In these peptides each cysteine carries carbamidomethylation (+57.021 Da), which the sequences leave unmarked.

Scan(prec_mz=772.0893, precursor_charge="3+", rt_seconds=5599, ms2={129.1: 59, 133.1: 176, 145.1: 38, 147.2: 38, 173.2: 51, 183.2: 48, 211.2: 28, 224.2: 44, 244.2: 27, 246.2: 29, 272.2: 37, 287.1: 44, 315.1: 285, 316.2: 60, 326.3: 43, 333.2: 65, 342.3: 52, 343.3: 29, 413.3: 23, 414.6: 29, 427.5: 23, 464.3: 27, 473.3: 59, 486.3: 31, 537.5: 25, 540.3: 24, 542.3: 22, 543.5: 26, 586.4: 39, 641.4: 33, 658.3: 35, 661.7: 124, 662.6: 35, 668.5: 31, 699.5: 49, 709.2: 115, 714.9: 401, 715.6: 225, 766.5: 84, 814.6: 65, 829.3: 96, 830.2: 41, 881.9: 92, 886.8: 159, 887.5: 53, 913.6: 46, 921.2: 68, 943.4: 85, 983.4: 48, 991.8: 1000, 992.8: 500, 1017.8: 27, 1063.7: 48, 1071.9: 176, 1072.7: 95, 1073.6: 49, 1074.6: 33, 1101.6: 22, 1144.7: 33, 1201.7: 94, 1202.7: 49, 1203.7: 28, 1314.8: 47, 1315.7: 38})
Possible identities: {"ATCPIDTLKLGACVDLLGGLVK": 0.99}
PTMs: only the fixed ones
Monoisotopic mass: 2313.2436 Da
Explained intensity: 60%
Cleavages seen: 16 of 21
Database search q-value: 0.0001
Order taken from the database: A1-T2, T7-K9, G18-L20
Peak identities: 147.2 (y1); 246.2 (y2); 473.3 (y5); 586.4 (y6); 699.5 (y7); 814.6 (y8); 913.6 (y9); 537.5 (y10++); 1144.7 (y11); 1201.7 (y12); 1314.8 (y13); 829.3 (y16++); 886.8 (y17++); 943.4 (y18++); 991.8 (y19++); 661.7 (y19+++); 1071.9 (y20++); 714.9 (y20+++); 173.2 (b2); 333.2 (b3); 658.3 (b6); 342.3 (y3-NH3); 315.1 (b3-H2O); 145.1 (a2); 709.2 (y20-NH3+++ or y20-H2O+++); 766.5 (precursor-H2O+++); 1202.7 (y12 isotope); 1315.7 (y13 isotope)

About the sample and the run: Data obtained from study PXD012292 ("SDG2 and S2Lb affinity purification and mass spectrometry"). Source organism: Arabidopsis thaliana. The sample: material: seedlings; time: 10 days old. Cleavage enzyme: trypsin. The experiment used Orbitrap Fusion as its mass spectrometer. Fragment m/z values are accurate only to about 0.5.